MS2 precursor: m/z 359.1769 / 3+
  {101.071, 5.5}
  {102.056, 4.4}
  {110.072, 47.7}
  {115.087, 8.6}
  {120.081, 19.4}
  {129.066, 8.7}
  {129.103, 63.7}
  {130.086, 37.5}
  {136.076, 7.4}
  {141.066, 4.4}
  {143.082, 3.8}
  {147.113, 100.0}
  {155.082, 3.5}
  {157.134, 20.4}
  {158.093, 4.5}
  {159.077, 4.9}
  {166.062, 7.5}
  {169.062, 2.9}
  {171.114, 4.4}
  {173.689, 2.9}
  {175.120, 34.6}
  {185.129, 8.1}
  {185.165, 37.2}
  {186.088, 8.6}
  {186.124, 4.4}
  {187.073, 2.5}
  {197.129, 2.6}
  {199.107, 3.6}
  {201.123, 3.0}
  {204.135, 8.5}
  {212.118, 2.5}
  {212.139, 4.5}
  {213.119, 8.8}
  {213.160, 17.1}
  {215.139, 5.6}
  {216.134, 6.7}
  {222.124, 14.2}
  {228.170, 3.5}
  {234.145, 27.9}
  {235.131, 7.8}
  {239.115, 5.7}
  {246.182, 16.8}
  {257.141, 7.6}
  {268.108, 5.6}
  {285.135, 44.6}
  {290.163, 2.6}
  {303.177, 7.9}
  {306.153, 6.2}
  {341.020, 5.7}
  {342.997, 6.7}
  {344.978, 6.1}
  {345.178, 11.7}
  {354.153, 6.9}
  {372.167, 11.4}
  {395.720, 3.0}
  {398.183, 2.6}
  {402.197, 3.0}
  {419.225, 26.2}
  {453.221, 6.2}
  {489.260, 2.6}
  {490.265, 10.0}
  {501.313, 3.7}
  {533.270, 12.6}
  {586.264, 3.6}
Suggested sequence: FHSVDAGQSK (prob. 0.99)
Modified residues: none
Molecular formula: C46H70N14O16
Monoisotopic mass: 1074.5094 Da
Error: -0.5 ppm
Share of listed intensity explained: 59%
Bond coverage: 6 of 9
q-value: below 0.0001
From protein: Thymidylate kinase (tmk, P37537)
Protein's organism: Bacillus subtilis
Measured neutral mass: 1074.509 Da
Stretches of unproven order: F1-H2, V4-D5, G7-Q8
Fragment assignments:
  {101.071, 5.5} (Q immonium)
  {102.056, 4.4} (?)
  {110.072, 47.7} (H immonium)
  {115.087, 8.6} (?)
  {120.081, 19.4} (F immonium)
  {129.066, 8.7} (internal AG)
  {129.103, 63.7} (y1-18)
  {130.086, 37.5} (y1-17)
  {136.076, 7.4} (?)
  {141.066, 4.4} (?)
  {143.082, 3.8} (?)
  {147.113, 100.0} (y1)
  {155.082, 3.5} (?)
  {157.134, 20.4} (?)
  {158.093, 4.5} (internal GQ-28)
  {159.077, 4.9} (internal DA-28)
  {166.062, 7.5} (?)
  {169.062, 2.9} (?)
  {171.114, 4.4} (?)
  {173.689, 2.9} (?)
  {175.120, 34.6} (?)
  {185.129, 8.1} (?)
  {185.165, 37.2} (?)
  {186.088, 8.6} (internal GQ)
  {186.124, 4.4} (?)
  {187.073, 2.5} (internal DA)
  {197.129, 2.6} (?)
  {199.107, 3.6} (?)
  {201.123, 3.0} (?)
  {204.135, 8.5} (?)
  {212.118, 2.5} (?)
  {212.139, 4.5} (?)
  {213.119, 8.8} (?)
  {213.160, 17.1} (?)
  {215.139, 5.6} (?)
  {216.134, 6.7} (y2-18)
  {222.124, 14.2} (?)
  {228.170, 3.5} (?)
  {234.145, 27.9} (y2)
  {235.131, 7.8} (?)
  {239.115, 5.7} (?)
  {246.182, 16.8} (?)
  {257.141, 7.6} (a2)
  {268.108, 5.6} (?)
  {285.135, 44.6} (b2)
  {290.163, 2.6} (?)
  {303.177, 7.9} (?)
  {306.153, 6.2} (?)
  {341.020, 5.7} (?)
  {342.997, 6.7} (?)
  {344.978, 6.1} (?)
  {345.178, 11.7} (y3-17)
  {354.153, 6.9} (b3-18)
  {372.167, 11.4} (b3)
  {395.720, 3.0} (?)
  {398.183, 2.6} (?)
  {402.197, 3.0} (y4-17)
  {419.225, 26.2} (y4)
  {453.221, 6.2} (b4-18)
  {489.260, 2.6} (?)
  {490.265, 10.0} (y5)
  {501.313, 3.7} (?)
  {533.270, 12.6} (?)
  {586.264, 3.6} (b5)

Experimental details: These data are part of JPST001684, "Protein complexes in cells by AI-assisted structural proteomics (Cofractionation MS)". The biological material was derived from Bacillus subtilis subsp. subtilis str. 168. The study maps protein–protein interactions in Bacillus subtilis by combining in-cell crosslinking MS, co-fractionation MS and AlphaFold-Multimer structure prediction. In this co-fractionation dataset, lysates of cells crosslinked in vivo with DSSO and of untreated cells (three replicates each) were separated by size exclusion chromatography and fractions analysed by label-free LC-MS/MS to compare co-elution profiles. Sample details: strain: 168. Proteolysis was carried out with trypsin. The spectra were recorded on Q Exactive.